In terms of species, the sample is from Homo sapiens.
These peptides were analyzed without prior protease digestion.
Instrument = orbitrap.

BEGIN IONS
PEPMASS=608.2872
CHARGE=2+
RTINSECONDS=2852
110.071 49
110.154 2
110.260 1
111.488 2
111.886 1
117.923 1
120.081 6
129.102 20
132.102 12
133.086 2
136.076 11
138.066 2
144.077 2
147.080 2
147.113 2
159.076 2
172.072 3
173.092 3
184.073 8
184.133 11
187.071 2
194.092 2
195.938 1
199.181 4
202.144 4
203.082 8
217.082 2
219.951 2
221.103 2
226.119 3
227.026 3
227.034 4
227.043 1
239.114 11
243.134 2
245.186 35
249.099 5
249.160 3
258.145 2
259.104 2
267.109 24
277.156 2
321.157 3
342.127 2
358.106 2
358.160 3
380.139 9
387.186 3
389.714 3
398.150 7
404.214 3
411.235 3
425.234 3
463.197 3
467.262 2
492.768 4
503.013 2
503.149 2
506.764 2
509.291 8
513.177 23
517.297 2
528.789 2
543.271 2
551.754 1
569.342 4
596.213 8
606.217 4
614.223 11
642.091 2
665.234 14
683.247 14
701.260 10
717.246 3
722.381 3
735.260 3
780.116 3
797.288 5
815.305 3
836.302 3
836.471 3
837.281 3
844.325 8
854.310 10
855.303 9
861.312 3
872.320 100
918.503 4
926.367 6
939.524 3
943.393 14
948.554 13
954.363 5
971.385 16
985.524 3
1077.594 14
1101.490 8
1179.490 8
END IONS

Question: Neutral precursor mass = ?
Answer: Take the m/z, subtract 1.00728, multiply what remains by 2, and you get 1214.560 Da.

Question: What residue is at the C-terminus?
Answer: Leucine or isoleucine, i.e. L/I.

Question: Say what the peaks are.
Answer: 872.320 (b8); 110.071 (H immonium); 245.186 (y2); 267.109 (b2); 513.177 (b4); 971.385 (b9); 683.247 (b6-H2O); 943.393 (a9); 132.102 (y1); 614.223 (b5); 239.114 (a2); 854.310 (b8-H2O); 701.260 (b6); 380.139 (b3-H2O); 596.213 (b5-H2O); 844.325 (a8); 398.150 (b3); 249.099 (b2-H2O); 954.363 (b9-NH3); 797.288 (b7-H2O); 815.305 (b7); 172.072 (int(NG)); 342.127 (b6-H2O++); 144.077 (int(NG-CO)); 259.104 (int(SNG)); 217.082 (int(DT))

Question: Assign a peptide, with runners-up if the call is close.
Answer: HEMDTSNGVLL
Posterior probability: 99%
Competing matches: n/a

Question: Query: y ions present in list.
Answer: y1 and y2.

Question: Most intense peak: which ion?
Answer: The m/z 872.320 peak is b8, meaning the first 8 residues (HEMDTSNG), charge 1+.

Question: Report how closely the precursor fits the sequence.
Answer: By calculation the m/z is 608.2873, which means an error of -0.2 ppm.